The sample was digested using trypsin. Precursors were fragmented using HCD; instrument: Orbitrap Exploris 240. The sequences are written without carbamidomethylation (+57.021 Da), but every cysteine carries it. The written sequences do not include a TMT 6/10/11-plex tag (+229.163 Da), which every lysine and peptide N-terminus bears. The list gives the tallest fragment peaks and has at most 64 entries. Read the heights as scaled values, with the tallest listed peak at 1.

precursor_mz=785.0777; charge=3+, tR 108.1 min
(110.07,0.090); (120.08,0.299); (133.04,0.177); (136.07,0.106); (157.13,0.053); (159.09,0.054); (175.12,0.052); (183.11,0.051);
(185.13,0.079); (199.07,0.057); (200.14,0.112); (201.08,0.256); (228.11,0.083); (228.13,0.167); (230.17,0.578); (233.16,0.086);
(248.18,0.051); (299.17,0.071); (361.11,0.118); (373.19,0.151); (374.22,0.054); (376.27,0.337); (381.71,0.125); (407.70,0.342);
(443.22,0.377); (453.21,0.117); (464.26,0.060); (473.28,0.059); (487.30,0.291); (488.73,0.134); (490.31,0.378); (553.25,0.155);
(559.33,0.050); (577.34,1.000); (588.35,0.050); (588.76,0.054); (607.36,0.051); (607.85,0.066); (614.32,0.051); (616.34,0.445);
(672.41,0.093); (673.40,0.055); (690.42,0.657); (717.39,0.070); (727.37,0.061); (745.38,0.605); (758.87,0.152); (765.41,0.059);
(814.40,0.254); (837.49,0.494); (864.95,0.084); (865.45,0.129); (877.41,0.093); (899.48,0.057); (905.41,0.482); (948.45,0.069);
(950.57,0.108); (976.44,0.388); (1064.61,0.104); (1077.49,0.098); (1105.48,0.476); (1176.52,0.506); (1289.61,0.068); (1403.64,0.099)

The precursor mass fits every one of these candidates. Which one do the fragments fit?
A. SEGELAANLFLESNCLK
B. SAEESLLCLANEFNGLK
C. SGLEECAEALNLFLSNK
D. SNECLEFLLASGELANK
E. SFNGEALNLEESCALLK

Candidate C.

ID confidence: high
Marked peaks:
m/z 577.34: y3
m/z 690.42: y4
m/z 745.38: b5
m/z 230.17: whole tag
m/z 1176.52: b9
m/z 837.49: y5
m/z 905.41: b6
m/z 1105.48: b8
m/z 616.34: b4
m/z 976.44: b7
m/z 490.31: y2
m/z 376.27: y1
m/z 120.08: immonium F
m/z 487.30: b3
m/z 201.08: int(AE)
m/z 133.04: immonium C(cam)
m/z 228.13: int(LN)
m/z 361.11: int(ECA)
m/z 200.14: int(LN-CO)
m/z 950.57: y6
m/z 1064.61: y7
m/z 1403.64: b11
m/z 1077.49: a8
m/z 672.41: y4-H2O
m/z 877.41: a6
m/z 185.13: int(AL)
m/z 299.17: int(ALN)
m/z 717.39: a5
m/z 948.45: a7
m/z 1289.61: b10
m/z 727.37: b5-H2O
m/z 473.28: y2-NH3
m/z 673.40: y4-NH3
m/z 374.22: b2
m/z 157.13: int(AL-CO)
m/z 588.35: a4
m/z 559.33: y3-H2O